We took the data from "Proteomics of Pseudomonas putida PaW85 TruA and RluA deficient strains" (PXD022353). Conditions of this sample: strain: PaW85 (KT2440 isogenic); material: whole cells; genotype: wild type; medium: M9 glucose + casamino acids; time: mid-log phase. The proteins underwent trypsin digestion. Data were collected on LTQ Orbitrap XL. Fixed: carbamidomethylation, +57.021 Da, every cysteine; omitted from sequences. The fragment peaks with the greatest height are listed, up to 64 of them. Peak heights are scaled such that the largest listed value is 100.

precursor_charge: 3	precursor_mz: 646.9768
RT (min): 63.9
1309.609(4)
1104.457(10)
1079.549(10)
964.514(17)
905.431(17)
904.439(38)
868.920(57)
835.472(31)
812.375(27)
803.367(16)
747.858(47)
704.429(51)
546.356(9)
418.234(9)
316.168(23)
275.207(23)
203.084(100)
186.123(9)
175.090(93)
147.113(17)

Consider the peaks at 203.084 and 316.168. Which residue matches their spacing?
It works out to 113.084, which fits leucine or isoleucine (L/I) (residue mass 113.084).

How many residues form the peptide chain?
Length: 18 residues.

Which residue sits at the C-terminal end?
K (lysine).

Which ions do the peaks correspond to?
y1 +K 147.11
y2 +K 275.21
y5 +TAV 546.36
y7 +GT 704.43
y8 +M 835.47
y8²⁺ 418.23
y9 +E 964.51
y10 +N(deam) 1079.55
y12 +DD 1309.61
y14²⁺ +GK 747.86
y15²⁺ +E 812.38
y16²⁺ +L 868.92
y17²⁺ +A 904.44
b2 +MA 203.08
b3 +L 316.17
b10 1104.46
y15-H2O²⁺ 803.37
a2 175.09
int. GK 186.12

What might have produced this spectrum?
MALEGKDDN(deam)EMGTTAVKK 95%

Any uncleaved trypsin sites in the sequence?
The number of missed sites is 2: after K6 and K17.

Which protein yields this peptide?
Elongation factor Tu-B (tufB, Q88QN7), residues 177 to 194 (shared; other genes: 1).

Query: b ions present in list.
b2, b3 and b10.

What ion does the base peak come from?
mz=203.084; ion=b2; description=the first 2 residues (MA), charge 1+